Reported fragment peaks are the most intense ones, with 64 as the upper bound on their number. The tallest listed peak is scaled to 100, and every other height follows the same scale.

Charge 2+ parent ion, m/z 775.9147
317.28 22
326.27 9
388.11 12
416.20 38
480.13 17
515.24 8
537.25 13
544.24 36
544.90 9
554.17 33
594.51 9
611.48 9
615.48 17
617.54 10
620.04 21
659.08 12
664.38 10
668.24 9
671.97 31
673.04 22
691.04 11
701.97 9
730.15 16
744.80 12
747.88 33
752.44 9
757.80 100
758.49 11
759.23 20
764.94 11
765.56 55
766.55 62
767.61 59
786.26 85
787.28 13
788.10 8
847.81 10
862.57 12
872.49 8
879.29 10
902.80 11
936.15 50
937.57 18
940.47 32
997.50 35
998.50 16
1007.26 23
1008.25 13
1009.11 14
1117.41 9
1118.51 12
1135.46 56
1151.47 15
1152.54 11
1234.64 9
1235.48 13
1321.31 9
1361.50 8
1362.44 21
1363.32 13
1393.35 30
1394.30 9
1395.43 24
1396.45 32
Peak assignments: 554.17 -> y6 | 611.48 -> y7 | 668.24 -> y8 | 765.56 -> y9 | 879.29 -> y10 | 936.15 -> y11 | 1007.26 -> y12 | 1135.46 -> y13 | 1234.64 -> y14 | 317.28 -> b1 | 416.20 -> b2 | 544.24 -> b3 | 615.48 -> b4 | 786.26 -> b6 | 940.47 -> b8 | 997.50 -> b9 | 1151.47 -> b11 | 1362.44 -> b14 | 537.25 -> y6-17 | 1118.51 -> y13-17 | 388.11 -> a2 | 758.49 -> a6 | 766.55 -> parent-18^2 | 787.28 -> b6 13C | 998.50 -> b9 13C | 1008.25 -> y12 13C | 1152.54 -> b11 13C | 1363.32 -> b14 13C
Possible identities:
  (+229.16)-SVQAGNPGGPGPGGR(+14.02), 85%
Modifications: a TMT 6/10/11-plex tag on the N-terminus and methylation on R15; Chemical formula: C62[13C]4H108N21[15N]O21; Theoretical neutral mass: 1549.8164 Da; Share of listed intensity explained: 53%; Bond coverage: 11 of 14; Neutral mass: 1549.815 Da; Order not shown by the fragments: P10-G11, P12-G14

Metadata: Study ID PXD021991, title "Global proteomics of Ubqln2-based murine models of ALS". The study's record names Homo sapiens and Mus musculus. Recorded for this sample: material: hippocampus; tmt channels: Ubqln2 knockout and wild type littermates mixed; method: TMT10-plex SPS-MS3, Orbitrap Fusion; fraction: 11. Proteins were proteolysed with trypsin. These are CID spectra. Low-resolution MS/MS; allow 0.5 m/z on fragment masses.